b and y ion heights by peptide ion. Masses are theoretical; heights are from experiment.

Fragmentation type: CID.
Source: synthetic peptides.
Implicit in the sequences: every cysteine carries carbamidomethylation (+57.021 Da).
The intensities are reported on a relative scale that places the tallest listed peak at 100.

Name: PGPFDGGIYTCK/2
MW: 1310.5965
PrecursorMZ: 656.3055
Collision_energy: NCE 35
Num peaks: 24
252.134 1 b3
307.143 6 y2
371.184 7 y6 2+
399.203 6 b4
408.191 12 y3
457.208 1 y8 2+
514.230 71 b5
530.742 1 y9 2+
571.251 25 b6
571.254 25 y4
579.268 84 y10 2+
607.779 19 y11 2+
628.273 8 b7
684.339 3 y5
741.357 18 b8
741.360 18 y6
798.381 100 y7
904.420 7 b9
913.408 33 y8
1005.468 4 b10
1060.477 7 y9
1157.530 11 y10
1165.498 2 b11
1214.551 10 y11

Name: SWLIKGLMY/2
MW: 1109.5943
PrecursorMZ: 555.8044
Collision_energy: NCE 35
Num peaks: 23
182.081 21 y1
274.119 65 b2
306.165 1 y5 2+
313.122 20 y2
314.694 1 b5 2+
343.205 1 b6 2+
362.707 1 y6 2+
387.203 34 b3
399.747 1 b7 2+
419.249 2 y7 2+
426.206 1 y3
465.267 10 b8 2+
483.227 8 y4
500.287 20 b4
512.288 4 y8 2+
611.322 26 y5
628.382 5 b5
685.403 1 b6
724.406 54 y6
798.487 26 b7
837.490 100 y7
929.528 53 b8
1023.570 1 y8

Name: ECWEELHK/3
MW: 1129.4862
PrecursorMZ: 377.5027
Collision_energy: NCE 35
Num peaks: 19
142.589 1 y2 2+
147.113 1 y1
199.132 2 y3 2+
263.653 10 y4 2+
284.172 1 y2
290.081 1 b2
328.174 39 y5 2+
397.256 1 y3
421.214 100 y6 2+
476.160 1 b3
492.698 2 b7 2+
501.229 3 y7 2+
526.298 2 y4
605.202 1 b4
655.341 1 y5
734.245 1 b5
841.420 1 y6
847.329 1 b6
984.388 1 b7

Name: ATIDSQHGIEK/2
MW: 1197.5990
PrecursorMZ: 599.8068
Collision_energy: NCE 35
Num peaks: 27
173.092 2 b2
276.155 10 y2
286.176 1 b3
292.164 1 y5 2+
356.193 1 y6 2+
377.180 1 b7 2+
389.239 5 y3
399.709 13 y7 2+
401.203 10 b4
405.691 1 b8 2+
446.261 34 y4
457.222 26 y8 2+
462.233 1 b9 2+
488.235 2 b5
513.764 100 y9 2+
564.288 38 y10 2+
583.320 32 y5
616.294 2 b6
711.378 9 y6
753.353 14 b7
798.410 50 y7
810.374 6 b8
913.437 59 y8
923.458 20 b9
1026.521 20 y9
1052.501 21 b10
1127.569 1 y10

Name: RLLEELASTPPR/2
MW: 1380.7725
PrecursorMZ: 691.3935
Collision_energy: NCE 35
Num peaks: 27
270.192 4 b2
272.172 5 y2
314.674 2 y6 2+
369.224 53 y3
371.216 3 y7 2+
383.277 12 b3
413.245 9 b7 2+
470.272 19 y4
500.259 5 y9 2+
507.285 6 b9 2+
512.319 78 b4
557.304 26 y5
604.338 8 b11 2+
613.343 24 y11 2+
628.341 30 y6
641.362 82 b5
741.425 87 y7
754.446 22 b6
825.483 26 b7
870.468 85 y8
912.515 26 b8
999.511 25 y9
1013.563 100 b9
1110.615 2 b10
1112.595 35 y10
1207.668 15 b11
1225.679 68 y11

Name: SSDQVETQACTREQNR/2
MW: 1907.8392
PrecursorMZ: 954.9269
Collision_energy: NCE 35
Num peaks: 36
289.162 1 y2
290.098 1 b3
417.220 6 y3
418.157 3 b4
517.225 2 b5
546.263 5 y4
581.773 2 y9 2+
632.297 21 y10 2+
646.268 1 b6
682.299 1 b12 2+
696.818 3 y11 2+
702.364 1 y5
746.352 5 y12 2+
746.820 5 b13 2+
747.316 1 b7
803.412 2 y6
810.381 100 y13 2+
810.850 100 b14 2+
867.871 11 b15 2+
867.895 11 y14 2+
875.374 1 b8
911.411 3 y15 2+
946.411 23 b9
963.443 1 y7
1034.480 1 y8
1106.442 1 b10
1162.538 1 y9
1207.490 1 b11
1263.586 1 y10
1363.591 3 b12
1392.628 1 y11
1492.633 7 b13
1619.755 1 y13
1620.692 2 b14
1734.735 5 b15
1734.782 5 y14

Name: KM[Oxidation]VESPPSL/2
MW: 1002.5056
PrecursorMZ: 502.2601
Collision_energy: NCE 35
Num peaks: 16
219.134 1 y2
276.138 3 b2
296.144 1 b5 2+
316.187 27 y3
344.670 13 b6 2+
375.206 9 b3
393.197 15 b7 2+
413.239 100 y4
436.713 29 b8 2+
591.281 90 b5
629.314 6 y6
688.333 15 b6
728.383 4 y7
785.386 1 b7
872.418 19 b8
875.418 1 y8

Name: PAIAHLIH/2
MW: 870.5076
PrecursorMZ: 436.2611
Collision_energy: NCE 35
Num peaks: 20
156.077 86 y1
169.097 52 b2
245.642 1 b5 2+
260.156 4 y4 2+
269.161 23 y2
282.181 30 b3
295.674 4 y5 2+
302.184 4 b6 2+
352.216 38 y6 2+
353.218 21 b4
358.726 4 b7 2+
382.245 21 y3
387.735 42 y7 2+
490.277 19 b5
519.304 48 y4
590.341 71 y5
603.361 31 b6
703.425 75 y6
716.445 100 b7
774.462 17 y7

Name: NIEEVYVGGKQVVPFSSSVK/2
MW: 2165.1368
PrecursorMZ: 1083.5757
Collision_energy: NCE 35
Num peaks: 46
333.213 1 y3
357.177 1 b3
420.245 3 y4
486.219 7 b4
507.277 5 y5
539.301 1 y10 2+
545.282 1 b10 2+
585.288 8 b5
603.348 1 y11 2+
609.312 1 b11 2+
631.859 1 y12 2+
654.346 2 y6
660.370 1 y13 2+
708.380 1 b13 2+
709.904 2 y14 2+
748.351 9 b6
751.398 100 y7
791.435 9 y15 2+
830.441 9 b15 2+
840.970 9 y16 2+
847.420 13 b7
850.467 20 y8
904.441 3 b8
905.491 9 y17 2+
917.473 1 b17 2+
949.535 10 y9
961.463 5 b9
970.012 10 y18 2+
1010.523 1 b19 2+
1077.594 1 y10
1089.557 2 b10
1205.689 7 y11
1217.616 5 b11
1262.710 16 y12
1316.684 12 b12
1319.732 61 y13
1415.753 47 b13
1418.800 21 y14
1581.864 18 y15
1659.874 2 b15
1680.932 3 y16
1746.906 1 b16
1809.974 1 y17
1833.938 1 b17
1920.970 1 b18
1939.017 1 y18